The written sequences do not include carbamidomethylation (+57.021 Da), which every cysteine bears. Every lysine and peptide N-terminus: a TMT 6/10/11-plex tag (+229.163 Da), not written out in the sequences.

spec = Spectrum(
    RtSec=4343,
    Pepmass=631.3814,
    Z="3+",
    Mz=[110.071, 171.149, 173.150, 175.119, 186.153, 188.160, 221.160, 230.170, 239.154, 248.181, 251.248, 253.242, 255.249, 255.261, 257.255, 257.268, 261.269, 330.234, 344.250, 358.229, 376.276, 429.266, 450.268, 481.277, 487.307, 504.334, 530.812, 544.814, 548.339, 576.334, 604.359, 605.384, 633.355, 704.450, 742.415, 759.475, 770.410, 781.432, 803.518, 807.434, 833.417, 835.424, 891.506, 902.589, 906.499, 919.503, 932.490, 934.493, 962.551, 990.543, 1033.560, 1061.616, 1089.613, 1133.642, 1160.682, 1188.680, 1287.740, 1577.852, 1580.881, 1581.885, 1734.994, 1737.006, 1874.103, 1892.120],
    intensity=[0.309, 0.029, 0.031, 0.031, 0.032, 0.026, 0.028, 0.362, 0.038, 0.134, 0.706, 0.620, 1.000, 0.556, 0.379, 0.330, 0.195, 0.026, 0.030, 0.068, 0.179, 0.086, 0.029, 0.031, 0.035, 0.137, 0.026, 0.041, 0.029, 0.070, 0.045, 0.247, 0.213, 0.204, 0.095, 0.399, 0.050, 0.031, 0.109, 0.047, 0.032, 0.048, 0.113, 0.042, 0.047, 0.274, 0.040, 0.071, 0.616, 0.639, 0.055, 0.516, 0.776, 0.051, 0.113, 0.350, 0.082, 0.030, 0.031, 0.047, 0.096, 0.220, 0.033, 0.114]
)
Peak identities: 230.170 whole tag; 376.276 y1; 504.334 y2; 605.384 y3; 704.450 y4; 759.475 b3; 803.518 y5; 891.506 a4; 902.589 y6; 919.503 b4; 962.551 a5; 990.543 b5; 1061.616 a6; 1089.613 b6; 1160.682 a7; 1188.680 b7; 1287.740 b8; 1892.120 prec
Best match: GKDCAVVVTQK (99%)
Theoretical neutral mass: 1891.1170 Da; Share of listed intensity explained: 46%; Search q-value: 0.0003

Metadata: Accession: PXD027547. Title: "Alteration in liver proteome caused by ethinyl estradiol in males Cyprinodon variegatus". This sample is of Cyprinodon variegatus origin. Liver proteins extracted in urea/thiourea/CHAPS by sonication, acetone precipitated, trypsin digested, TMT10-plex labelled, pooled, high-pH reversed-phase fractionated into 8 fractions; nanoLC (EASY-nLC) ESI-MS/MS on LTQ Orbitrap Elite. Enzyme used for proteolysis: trypsin. For these measurements the instrument was LTQ Orbitrap Elite.